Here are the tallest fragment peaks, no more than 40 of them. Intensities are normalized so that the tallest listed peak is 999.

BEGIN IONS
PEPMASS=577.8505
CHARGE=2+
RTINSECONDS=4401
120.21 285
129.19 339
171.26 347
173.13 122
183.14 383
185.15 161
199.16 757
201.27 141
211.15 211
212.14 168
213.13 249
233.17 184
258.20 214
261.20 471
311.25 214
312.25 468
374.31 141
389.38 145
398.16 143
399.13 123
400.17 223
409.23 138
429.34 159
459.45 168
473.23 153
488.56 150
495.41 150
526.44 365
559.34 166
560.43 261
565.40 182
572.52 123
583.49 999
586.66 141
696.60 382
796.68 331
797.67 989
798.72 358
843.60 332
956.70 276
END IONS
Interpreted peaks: {"y_5": 429.34, "y_6": 526.44, "y_7": 583.49, "y_8": 696.60, "y_9": 843.60, "y_10": 956.70, "b_2": 199.16, "b_3": 312.25, "b_4": 459.45, "b_5": 572.52, "y_1-H2O": 129.19, "y_3-NH3": 258.20, "y_7-H2O": 565.40, "a_2": 171.26, "imm(F)": 120.21}
Assignment: VVIFLGPPGAGK, 0.99
Theoretical neutral mass: 1153.6859 Da
Error: +0.4 ppm
Intensity explained: 48%
Cleavages seen: 6 of 11
Order not shown by the fragments: P8-K12

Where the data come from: Proteolysis was carried out with trypsin. Fragmentation mode: HCD. The fragment scans are low resolution (about ±0.5 m/z).